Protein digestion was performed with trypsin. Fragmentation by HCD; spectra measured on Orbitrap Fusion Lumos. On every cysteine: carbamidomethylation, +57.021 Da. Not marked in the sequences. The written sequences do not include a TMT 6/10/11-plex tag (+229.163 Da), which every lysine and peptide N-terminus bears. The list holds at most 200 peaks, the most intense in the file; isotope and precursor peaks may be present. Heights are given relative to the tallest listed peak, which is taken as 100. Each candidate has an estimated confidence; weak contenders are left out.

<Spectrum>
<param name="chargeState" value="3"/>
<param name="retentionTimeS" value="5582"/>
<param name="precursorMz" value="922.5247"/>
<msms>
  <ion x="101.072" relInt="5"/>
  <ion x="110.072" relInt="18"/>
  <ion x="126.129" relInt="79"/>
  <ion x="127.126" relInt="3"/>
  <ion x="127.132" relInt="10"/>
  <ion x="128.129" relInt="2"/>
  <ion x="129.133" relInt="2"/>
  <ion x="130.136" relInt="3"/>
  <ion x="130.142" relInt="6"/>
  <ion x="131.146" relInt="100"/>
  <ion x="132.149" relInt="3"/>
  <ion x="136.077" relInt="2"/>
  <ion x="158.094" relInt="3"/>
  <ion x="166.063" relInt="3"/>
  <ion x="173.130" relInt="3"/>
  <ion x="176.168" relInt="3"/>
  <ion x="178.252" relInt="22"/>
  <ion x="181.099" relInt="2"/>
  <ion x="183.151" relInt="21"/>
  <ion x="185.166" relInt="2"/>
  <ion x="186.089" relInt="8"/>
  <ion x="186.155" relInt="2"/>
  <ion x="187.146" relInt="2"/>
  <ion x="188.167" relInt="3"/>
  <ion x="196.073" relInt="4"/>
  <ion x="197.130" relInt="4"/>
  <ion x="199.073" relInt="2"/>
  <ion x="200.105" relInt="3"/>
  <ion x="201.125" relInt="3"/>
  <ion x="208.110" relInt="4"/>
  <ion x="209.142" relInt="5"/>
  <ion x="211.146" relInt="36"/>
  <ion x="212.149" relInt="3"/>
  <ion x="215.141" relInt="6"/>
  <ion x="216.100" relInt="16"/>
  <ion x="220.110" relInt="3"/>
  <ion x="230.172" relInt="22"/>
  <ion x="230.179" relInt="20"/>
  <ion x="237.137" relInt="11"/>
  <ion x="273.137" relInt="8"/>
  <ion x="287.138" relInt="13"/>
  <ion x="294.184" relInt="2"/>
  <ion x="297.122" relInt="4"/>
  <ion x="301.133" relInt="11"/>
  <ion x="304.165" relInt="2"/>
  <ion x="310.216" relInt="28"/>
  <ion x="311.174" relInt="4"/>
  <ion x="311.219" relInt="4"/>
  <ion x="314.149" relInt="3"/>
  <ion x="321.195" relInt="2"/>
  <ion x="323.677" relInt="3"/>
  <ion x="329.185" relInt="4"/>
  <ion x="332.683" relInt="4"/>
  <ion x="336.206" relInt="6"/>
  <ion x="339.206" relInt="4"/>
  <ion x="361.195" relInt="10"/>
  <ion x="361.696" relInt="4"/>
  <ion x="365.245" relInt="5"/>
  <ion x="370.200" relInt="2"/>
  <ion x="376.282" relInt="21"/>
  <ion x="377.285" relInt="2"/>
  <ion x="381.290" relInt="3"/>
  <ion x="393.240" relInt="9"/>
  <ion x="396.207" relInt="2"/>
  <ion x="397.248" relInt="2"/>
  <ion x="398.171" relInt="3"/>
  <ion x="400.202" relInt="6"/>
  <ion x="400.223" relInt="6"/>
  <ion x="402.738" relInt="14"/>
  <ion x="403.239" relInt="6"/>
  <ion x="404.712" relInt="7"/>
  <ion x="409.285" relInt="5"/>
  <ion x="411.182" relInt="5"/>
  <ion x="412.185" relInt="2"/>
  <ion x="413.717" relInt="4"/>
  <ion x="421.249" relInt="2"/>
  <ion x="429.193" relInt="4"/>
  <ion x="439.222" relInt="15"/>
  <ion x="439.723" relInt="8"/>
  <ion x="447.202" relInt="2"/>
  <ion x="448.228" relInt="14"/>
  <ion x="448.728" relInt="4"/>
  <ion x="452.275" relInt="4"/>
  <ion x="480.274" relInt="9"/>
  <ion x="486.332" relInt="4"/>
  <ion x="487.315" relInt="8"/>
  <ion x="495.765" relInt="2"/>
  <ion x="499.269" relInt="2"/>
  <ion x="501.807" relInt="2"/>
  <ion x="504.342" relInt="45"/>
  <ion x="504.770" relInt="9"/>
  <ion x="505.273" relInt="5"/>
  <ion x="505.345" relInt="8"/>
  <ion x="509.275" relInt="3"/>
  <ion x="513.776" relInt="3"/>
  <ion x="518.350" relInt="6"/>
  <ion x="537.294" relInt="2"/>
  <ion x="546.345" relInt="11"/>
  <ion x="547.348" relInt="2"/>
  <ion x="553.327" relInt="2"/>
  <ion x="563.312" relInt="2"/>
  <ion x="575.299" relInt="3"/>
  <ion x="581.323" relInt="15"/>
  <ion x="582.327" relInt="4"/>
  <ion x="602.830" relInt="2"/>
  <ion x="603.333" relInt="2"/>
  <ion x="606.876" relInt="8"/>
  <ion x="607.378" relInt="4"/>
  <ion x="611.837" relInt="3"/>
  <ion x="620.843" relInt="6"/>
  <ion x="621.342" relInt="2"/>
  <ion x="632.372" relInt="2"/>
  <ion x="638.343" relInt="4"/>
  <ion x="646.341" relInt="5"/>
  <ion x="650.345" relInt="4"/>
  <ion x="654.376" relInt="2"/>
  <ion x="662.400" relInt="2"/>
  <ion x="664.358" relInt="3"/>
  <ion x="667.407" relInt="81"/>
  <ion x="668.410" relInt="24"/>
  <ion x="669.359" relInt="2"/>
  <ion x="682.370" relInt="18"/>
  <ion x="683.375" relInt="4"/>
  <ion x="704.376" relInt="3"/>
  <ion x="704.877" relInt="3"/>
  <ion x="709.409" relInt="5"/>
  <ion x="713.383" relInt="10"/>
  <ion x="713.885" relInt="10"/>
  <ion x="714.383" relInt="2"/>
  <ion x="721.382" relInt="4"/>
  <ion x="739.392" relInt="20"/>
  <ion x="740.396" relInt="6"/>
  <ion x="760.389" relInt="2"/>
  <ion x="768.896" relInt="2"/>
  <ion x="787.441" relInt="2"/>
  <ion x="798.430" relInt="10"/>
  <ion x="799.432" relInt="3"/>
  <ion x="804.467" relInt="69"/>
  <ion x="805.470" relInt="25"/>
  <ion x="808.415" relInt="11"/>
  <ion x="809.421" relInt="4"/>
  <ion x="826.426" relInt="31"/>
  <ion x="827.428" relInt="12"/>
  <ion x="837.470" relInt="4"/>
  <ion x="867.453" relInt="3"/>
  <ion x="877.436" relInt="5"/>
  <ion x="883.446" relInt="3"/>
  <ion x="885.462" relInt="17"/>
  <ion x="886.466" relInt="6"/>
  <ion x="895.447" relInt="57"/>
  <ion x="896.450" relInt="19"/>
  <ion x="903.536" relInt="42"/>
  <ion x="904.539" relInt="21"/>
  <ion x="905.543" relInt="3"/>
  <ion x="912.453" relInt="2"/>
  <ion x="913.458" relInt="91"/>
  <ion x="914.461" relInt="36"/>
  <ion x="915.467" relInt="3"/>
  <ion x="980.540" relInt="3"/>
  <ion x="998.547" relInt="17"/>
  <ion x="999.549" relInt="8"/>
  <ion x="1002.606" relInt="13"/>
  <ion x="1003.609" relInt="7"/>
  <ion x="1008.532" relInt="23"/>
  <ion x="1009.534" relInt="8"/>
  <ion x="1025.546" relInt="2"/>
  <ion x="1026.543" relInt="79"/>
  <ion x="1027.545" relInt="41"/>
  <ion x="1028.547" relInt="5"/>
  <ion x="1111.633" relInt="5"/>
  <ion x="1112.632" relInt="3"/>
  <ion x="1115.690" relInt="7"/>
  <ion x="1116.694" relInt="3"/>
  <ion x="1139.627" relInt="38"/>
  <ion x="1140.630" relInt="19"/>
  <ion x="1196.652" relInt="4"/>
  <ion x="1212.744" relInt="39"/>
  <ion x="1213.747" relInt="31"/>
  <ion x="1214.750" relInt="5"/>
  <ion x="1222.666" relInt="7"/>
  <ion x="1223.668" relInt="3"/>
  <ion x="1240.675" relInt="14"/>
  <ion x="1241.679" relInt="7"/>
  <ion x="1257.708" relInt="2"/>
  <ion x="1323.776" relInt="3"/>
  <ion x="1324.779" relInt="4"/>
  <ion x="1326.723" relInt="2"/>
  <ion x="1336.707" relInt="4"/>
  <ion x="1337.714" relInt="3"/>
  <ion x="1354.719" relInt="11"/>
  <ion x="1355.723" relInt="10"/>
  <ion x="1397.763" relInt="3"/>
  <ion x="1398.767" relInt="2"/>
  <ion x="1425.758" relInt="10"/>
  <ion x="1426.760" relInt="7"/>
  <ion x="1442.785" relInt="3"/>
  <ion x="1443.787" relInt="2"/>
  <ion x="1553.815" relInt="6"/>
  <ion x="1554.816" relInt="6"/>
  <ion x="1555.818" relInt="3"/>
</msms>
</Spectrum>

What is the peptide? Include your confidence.
YSTTGSSLLTNAQPLVVHYQK - secure, 99%

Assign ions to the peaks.
101.072 = immonium Q; 110.072 = immonium H; 126.129 = tag reporter; 127.126 = tag reporter; 127.132 = tag reporter; 128.129 = tag reporter; 129.133 = tag reporter; 130.136 = tag reporter; 130.142 = tag reporter; 131.146 = tag reporter; 132.149 = tag reporter M+1; 136.077 = immonium Y; 158.094 = int NA-CO; 173.130 = int SL-CO; 183.151 = int PL-CO; 186.089 = int NA; 187.146 = int LT-CO; 197.130 = int LT-H2O; 200.105 = int AQ; 201.125 = int SL; 209.142 = int VH-CO; 211.146 = int PL; 212.149 = int PL M+1; 215.141 = int LT; 216.100 = int TN; 230.172 = whole tag; 237.137 = int VH; 273.137 = int HY-CO; 287.138 = int TNA; 301.133 = int HY; 310.216 = int PLV; 311.174 = int LTN-H2O; 311.219 = int PLV M+1; 314.149 = int NAQ; 329.185 = int LTN; 336.206 = int VVH; 339.206 = int QPL; 365.245 = a1; 376.282 = y1; 377.285 = y1 M+1; 393.240 = b1; 400.202 = int VHY; 400.223 = int LTNA; 402.738 = y4++; 403.239 = y4++ M+1; 409.285 = int PLVV; 429.193 = int HYQ; 452.275 = a2; 480.274 = b2; 486.332 = y2-H2O; 487.315 = y2-NH3; 499.269 = int VVHY; 501.807 = y6++; 504.342 = y2; 505.345 = y2 M+1; 546.345 = int PLVVH; 547.348 = int PLVVH M+1; 553.327 = a3; 563.312 = b3-H2O; 581.323 = b3; 582.327 = b3 M+1; 606.876 = y8++; 607.378 = y8++ M+1; 654.376 = a4; 662.400 = y9-NH3++; 664.358 = b4-H2O; 667.407 = y3; 668.410 = y3 M+1; 682.370 = b4; 683.375 = b4 M+1; 709.409 = int PLVVHY; 721.382 = b5-H2O; 739.392 = b5; 740.396 = b5 M+1; 787.441 = y4-NH3; 798.430 = a6; 799.432 = a6 M+1; 804.467 = y4; 805.470 = y4 M+1; 808.415 = b6-H2O; 809.421 = b6-H2O M+1; 826.426 = b6; 827.428 = b6 M+1; 885.462 = a7; 886.466 = a7 M+1; 895.447 = b7-H2O; 896.450 = b7-H2O M+1; 903.536 = y5; 904.539 = y5 M+1; 905.543 = y5 M+2; 913.458 = b7; 914.461 = b7 M+1; 915.467 = b7 M+2; 998.547 = a8; 999.549 = a8 M+1; 1002.606 = y6; 1003.609 = y6 M+1; 1008.532 = b8-H2O; 1009.534 = b8-H2O M+1; 1026.543 = b8; 1027.545 = b8 M+1; 1028.547 = b8 M+2; 1111.633 = a9; 1112.632 = a9 M+1; 1115.690 = y7; 1116.694 = y7 M+1; 1139.627 = b9; 1140.630 = b9 M+1; 1212.744 = y8; 1213.747 = y8 M+1; 1214.750 = y8 M+2; 1222.666 = b10-H2O; 1223.668 = b10-H2O M+1; 1240.675 = b10; 1241.679 = b10 M+1; 1323.776 = y9-NH3; 1324.779 = y9-NH3 M+1; 1326.723 = a11; 1336.707 = b11-H2O; 1337.714 = b11-H2O M+1; 1354.719 = b11; 1355.723 = b11 M+1; 1397.763 = a12; 1398.767 = a12 M+1; 1425.758 = b12; 1426.760 = b12 M+1; 1553.815 = b13; 1554.816 = b13 M+1; 1555.818 = b13 M+2

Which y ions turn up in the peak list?
y1, y2, y3, y4, y5, y6, y7 and y8.

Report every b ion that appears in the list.
b1, b2, b3, b4, b5, b6, b7, b8, b9, b10, b11, b12 and b13.

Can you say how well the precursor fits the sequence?
m/z calculated: 922.5128. Resulting error: +12.9 ppm.

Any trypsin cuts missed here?
No.